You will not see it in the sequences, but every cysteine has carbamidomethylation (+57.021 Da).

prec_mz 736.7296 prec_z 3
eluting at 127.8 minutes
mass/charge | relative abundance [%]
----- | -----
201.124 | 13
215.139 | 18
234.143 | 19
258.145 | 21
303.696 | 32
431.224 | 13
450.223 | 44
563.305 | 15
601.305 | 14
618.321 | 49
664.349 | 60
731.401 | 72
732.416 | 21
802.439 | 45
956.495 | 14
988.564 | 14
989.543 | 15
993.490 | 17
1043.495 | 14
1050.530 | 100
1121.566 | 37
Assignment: QAYIAAIVSGLAGDTITITDSK, probability 0.90
Modifications: none | Chemical formula: C97H162N24O34 | Theoretical neutral mass: 2207.1685 Da | Explained intensity: 74% | Bond coverage: 9 of 21 | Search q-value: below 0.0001 | From protein: Carbohydrate-binding domain-containing protein (IGS65_007965, A0AAX1K1I4) | Residues: 509-530 | Species: Streptococcus mutans | Precursor neutral mass: 2207.167 Da | Stretches of unproven order: Q1-A6, V8-L11, D14-I16, T19-D20, S21-K22
Fragment annotation:
215.139  internal-TI
234.143  y2
258.145  internal-SGL
431.224  y8-NH3²⁺
450.223  y4
563.305  y5
601.305  b6-NH3
618.321  b6
664.349  y6
731.401  b7
993.490  y9
1050.530  y10
1121.566  y11

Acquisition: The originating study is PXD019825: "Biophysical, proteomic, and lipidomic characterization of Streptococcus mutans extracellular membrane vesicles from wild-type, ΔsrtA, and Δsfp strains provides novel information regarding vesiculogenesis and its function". Derived from Streptococcus mutans serotype C. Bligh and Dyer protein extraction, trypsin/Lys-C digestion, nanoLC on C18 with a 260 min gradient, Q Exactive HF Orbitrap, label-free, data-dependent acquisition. Recorded for this sample: material: cytoplasmic membrane; medium: Terleckyj defined medium; genotype: sfp deletion. The proteins underwent trypsin digestion. Tandem mass spectra were obtained on Q Exactive HF.